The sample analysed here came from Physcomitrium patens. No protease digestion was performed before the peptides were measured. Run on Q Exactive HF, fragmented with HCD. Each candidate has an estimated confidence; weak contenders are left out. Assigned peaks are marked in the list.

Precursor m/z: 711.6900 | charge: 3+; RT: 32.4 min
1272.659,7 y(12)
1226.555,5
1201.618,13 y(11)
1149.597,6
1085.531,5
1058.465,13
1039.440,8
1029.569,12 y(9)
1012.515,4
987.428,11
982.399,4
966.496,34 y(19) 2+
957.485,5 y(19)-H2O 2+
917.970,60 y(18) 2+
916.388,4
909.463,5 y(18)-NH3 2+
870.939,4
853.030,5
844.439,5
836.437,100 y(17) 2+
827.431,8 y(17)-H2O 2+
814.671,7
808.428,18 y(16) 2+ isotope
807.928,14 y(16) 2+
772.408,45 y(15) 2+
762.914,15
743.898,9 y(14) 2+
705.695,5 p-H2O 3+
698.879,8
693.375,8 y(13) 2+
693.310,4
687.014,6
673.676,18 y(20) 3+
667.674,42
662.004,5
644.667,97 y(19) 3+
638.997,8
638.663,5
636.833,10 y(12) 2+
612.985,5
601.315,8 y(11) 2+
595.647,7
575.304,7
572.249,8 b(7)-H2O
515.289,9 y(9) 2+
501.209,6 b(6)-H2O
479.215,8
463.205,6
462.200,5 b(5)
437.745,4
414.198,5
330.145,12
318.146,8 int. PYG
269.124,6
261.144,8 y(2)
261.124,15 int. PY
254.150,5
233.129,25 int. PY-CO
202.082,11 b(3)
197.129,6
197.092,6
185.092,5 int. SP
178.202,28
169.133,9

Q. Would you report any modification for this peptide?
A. No, none to report.

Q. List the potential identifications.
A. GGSPYGAGTLAGDGTRQPTKLE (prob. 99%)